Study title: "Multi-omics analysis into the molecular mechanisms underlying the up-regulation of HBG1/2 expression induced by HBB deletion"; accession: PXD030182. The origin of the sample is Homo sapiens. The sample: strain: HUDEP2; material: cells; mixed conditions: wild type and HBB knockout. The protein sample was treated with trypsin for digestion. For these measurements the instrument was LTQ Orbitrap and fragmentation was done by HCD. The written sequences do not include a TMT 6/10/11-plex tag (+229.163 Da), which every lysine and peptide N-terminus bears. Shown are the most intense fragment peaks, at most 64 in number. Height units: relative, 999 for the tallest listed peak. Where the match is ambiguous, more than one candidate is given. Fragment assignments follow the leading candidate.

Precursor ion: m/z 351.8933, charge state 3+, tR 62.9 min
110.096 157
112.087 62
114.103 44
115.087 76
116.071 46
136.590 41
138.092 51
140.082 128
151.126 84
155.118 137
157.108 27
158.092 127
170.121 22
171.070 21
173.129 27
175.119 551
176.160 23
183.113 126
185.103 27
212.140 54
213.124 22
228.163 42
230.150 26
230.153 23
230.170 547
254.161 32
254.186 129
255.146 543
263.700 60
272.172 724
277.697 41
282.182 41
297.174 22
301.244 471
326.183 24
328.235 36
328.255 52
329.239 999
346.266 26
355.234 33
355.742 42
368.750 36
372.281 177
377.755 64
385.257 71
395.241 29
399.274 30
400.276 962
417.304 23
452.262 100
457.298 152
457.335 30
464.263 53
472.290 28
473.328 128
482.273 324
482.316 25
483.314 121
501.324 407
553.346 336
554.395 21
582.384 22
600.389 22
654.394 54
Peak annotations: y1 175.119, y2 272.172, y2^2 136.590, y3 385.257, y5 553.346, y6 654.394, b1 329.239, b2 400.276, b3 501.324, b4 600.389, y1-H2O 157.108, y1-NH3 158.092, y2-H2O 254.161, y2-NH3 255.146, b3-H2O 483.314, b4-H2O 582.384, a1 301.244, a2 372.281, a3 473.328, S(-h2o)L-CO internal 155.118, S(-h2o)L internal 183.113, VS(-h2o)L internal 282.182, R-NH3 immonium 112.087, whole tag 230.170
Proposed peptide: VATVS(-h2o)LPR, high
Mods: dehydration on S5
Theoretical neutral mass: 1052.6545 Da
Error: +3.4 ppm
Explained intensity: 75%
Bonds covered: 7 of 7
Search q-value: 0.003